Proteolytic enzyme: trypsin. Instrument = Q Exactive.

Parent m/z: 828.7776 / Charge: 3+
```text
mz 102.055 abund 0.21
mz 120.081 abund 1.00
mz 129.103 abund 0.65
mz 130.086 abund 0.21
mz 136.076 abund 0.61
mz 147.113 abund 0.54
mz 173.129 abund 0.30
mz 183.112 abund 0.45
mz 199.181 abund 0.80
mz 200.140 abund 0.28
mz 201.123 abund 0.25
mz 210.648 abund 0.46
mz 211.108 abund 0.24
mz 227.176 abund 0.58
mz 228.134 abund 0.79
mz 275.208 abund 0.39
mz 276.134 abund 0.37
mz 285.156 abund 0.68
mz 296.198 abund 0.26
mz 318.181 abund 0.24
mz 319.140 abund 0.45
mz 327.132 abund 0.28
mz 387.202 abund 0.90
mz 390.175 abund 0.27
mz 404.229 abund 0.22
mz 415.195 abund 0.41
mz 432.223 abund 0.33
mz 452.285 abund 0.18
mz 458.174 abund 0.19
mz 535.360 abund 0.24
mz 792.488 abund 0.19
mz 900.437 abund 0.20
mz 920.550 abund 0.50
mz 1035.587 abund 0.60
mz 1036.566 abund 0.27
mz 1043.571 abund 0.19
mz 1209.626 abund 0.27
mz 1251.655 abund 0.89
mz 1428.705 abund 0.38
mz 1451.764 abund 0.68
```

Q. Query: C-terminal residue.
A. K (lysine).

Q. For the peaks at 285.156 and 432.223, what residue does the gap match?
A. The two peaks differ by 147.067; this matches phenylalanine (F), residue mass 147.068.

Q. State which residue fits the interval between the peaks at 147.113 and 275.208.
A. The spacing comes out at 128.095. That corresponds to lysine (K), residue mass 128.095.

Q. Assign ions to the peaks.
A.
y1 147.113
y2 275.208
y4 535.360
y7 792.488
y9 920.550
y10 1035.587
y12 1251.655
y14 1451.764
b2 228.134
b3 285.156
b4 432.223
y1-H2O 129.103
y1-NH3 130.086
b2-NH3 211.108
b4-NH3 415.195
a2 200.140
a4 404.229
SL-CO internal 173.129
SL-H2O internal 183.112
SL internal 201.123
FQ internal 276.134
GFI internal 318.181
NGF internal 319.140
FQN internal 390.175
immonium E 102.055
immonium F 120.081

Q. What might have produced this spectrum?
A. LNGFIFQNVSLSEN(+0.98)GAASVFIKK
Match probability: 99%